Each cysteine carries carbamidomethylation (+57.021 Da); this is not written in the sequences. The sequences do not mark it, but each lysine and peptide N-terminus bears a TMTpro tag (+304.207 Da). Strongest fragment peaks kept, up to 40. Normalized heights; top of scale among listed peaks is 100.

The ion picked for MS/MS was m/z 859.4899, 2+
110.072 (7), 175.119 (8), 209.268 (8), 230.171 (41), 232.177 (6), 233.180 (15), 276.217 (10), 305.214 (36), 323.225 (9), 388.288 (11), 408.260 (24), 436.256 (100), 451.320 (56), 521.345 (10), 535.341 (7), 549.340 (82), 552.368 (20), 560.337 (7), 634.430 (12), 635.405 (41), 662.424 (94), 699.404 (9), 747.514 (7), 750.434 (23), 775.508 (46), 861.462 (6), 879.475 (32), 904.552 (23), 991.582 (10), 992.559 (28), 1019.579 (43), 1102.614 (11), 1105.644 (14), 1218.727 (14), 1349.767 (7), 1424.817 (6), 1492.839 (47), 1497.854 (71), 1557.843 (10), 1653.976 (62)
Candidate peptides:
1. MLLIEDM(ox)TK (very strong, 99%)
PTMs: oxidation on M7
Molecular formula: C63[13C]14H134N12[15N]4O22S2
Calculated monoisotopic mass: 1716.9651 Da
Error: +0.1 ppm
Intensity explained: 69%
Cleavage: one end was not made by the enzyme
Residues whose order the peaks leave open: none
Ion assignments: cleaved tag = 305.214, a1 = 408.260, b1 = 436.256, y1 = 451.320, a2 = 521.345, y2-NH3 = 535.341, b2 = 549.340, y2 = 552.368, a3 = 634.430, y3-CH4SO = 635.405, b3 = 662.424, y3 = 699.404, a4 = 747.514, y4-CH4SO = 750.434, b4 = 775.508, y5-CH4SO = 879.475, b5 = 904.552, a6 = 991.582, y6-CH4SO = 992.559, b6 = 1019.579, b7-CH4SO = 1102.614, y7-CH4SO = 1105.644, y8-CH4SO = 1218.727

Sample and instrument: The sample is from Homo sapiens. The proteins underwent trypsin digestion. These spectra were measured on Q Exactive HF-X. Multiply charged fragments may be listed at their singly charged m/z, since the data were charge-deconvoluted.